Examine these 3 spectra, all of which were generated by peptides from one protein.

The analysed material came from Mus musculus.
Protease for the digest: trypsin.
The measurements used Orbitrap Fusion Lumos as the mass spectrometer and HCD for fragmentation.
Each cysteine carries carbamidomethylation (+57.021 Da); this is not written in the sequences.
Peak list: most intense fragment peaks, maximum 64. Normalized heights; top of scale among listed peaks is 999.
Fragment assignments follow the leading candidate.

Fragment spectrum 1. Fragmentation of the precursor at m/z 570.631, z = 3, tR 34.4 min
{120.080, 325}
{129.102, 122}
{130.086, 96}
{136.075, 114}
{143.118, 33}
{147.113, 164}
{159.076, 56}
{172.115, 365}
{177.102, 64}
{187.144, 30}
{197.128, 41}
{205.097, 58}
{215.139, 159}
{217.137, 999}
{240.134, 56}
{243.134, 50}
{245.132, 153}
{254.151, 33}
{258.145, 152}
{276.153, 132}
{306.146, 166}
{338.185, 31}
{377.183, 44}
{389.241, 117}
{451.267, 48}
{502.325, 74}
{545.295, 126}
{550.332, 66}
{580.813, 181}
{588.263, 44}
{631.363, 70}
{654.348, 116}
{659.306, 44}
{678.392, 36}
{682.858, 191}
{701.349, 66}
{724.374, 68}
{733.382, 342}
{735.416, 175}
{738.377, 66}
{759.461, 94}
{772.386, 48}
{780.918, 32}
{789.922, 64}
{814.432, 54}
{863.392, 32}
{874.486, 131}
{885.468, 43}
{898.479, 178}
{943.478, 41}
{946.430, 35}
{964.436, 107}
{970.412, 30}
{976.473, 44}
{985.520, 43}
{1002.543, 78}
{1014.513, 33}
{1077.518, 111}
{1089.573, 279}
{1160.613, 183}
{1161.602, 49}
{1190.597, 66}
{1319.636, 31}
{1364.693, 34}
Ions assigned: y1 (147.113), y2 (276.153), y3 (389.241), y4 (502.325), y5 (631.363), y6 (759.461), y7 (874.486), y8 (1002.543), y9 (1089.573), y9^2+ (545.295), y10 (1160.613), y10^2+ (580.813), y11^2+ (654.348), y12 (1364.693), y12^2+ (682.858), y13^2+ (733.382), y14^2+ (789.922), b2 (245.132), y1-H2O (129.102), y1-NH3 (130.086), y2-H2O (258.145), y8-NH3 (985.520), y13-H2O^2+ (724.374), y14-H2O^2+ (780.918), a2 (217.137), internal-TG (159.076), internal-GF-CO (177.102), internal-LT-CO (187.144), internal-LT-H2O (197.128), internal-GF (205.097), internal-LT (215.139), internal-TGF (306.146), internal-TGFA (377.183), F immonium (120.080)
Leading candidate: MLTGFASQDKEILEK
Chance of being right: 99%
Lower-ranked matches: -
Likely also present: ELYGQVLYR, 2+, precursor 570.81. Ions: b2 (243.134), y2 (338.185), y3 (451.267), y4 (550.332), y5 (678.392), y6 (735.416), y7 (898.479)

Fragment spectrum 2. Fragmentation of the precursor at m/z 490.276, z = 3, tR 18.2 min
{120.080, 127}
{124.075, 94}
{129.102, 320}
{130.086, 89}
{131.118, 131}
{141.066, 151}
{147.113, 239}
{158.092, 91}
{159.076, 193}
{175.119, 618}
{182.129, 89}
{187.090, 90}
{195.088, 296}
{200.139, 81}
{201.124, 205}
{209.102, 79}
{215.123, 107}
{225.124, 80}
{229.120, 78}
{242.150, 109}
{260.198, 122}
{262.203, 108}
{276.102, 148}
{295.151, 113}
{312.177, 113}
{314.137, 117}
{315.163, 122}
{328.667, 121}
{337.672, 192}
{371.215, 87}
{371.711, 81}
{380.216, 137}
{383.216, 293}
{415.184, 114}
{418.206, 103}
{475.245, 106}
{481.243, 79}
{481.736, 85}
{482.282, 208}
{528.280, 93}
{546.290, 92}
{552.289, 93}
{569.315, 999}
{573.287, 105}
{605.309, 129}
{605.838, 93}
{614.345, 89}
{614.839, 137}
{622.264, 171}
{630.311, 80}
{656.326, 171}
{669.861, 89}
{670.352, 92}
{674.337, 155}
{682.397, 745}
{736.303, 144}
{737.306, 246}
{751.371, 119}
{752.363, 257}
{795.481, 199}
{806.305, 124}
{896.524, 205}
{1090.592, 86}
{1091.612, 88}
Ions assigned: y1 (175.119), y2 (312.177), y3 (383.216), y4 (482.282), y5 (569.315), y6 (682.397), y7 (795.481), y8 (896.524), y11^2+ (614.345), b2 (242.150), b5 (573.287), b6 (674.337), b6^2+ (337.672), y1-NH3 (158.092), y2-NH3 (295.151), y5-NH3 (552.289), y12-NH3^2+ (669.861), b2-NH3 (225.124), b6-H2O (656.326), b6-H2O^2+ (328.667), internal-HG (195.088), internal-IS (201.124), internal-AH (209.102)
Leading candidate: IQHGHTIISVAHR
Chance of being right: 99%
Lower-ranked matches: -

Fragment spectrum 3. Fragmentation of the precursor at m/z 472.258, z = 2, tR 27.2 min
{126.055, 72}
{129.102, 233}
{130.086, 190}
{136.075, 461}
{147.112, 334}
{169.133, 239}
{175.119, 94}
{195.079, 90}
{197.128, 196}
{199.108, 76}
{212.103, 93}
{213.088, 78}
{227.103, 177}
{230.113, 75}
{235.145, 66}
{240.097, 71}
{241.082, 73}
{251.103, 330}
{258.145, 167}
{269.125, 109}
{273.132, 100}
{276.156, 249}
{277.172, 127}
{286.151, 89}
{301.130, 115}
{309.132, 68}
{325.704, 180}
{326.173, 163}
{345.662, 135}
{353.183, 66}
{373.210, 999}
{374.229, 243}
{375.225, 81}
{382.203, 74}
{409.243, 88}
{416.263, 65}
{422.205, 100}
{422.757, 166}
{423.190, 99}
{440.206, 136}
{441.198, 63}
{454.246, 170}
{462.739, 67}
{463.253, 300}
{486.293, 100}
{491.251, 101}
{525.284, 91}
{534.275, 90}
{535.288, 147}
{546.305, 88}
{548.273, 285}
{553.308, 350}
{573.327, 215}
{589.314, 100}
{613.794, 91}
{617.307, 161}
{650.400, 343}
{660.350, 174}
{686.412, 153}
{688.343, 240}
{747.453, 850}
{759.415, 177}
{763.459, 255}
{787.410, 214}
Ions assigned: y1 (147.112), y2 (276.156), y3 (373.210), y4 (486.293), y5 (573.327), y6 (686.412), y1-H2O (129.102), y1-NH3 (130.086), y2-H2O (258.145), b2-H2O (240.097), b2-NH3 (241.082), b3-H2O (353.183), b4-NH3 (441.198), a2 (230.113), precursor-H2O^2+ (463.253)
Leading candidate: QELSIPEK
Chance of being right: 99%
Lower-ranked matches: -
Likely also present: ERPAYAVHGNMLHYVK, 4+, precursor 471.99. Ions: b2 (286.151), y3 (409.243), b4 (454.246), y4 (546.305), b5 (617.307), b6 (688.343), b7 (787.410)

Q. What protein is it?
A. Bile salt export pump (Abcb11, Q9QY30).

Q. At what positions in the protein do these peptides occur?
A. QELSIPEK (98-105), IQHGHTIISVAHR (604-616), MLTGFASQDKEILEK (921-935).

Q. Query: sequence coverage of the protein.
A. That is 36 of 1321 residues, so 3%.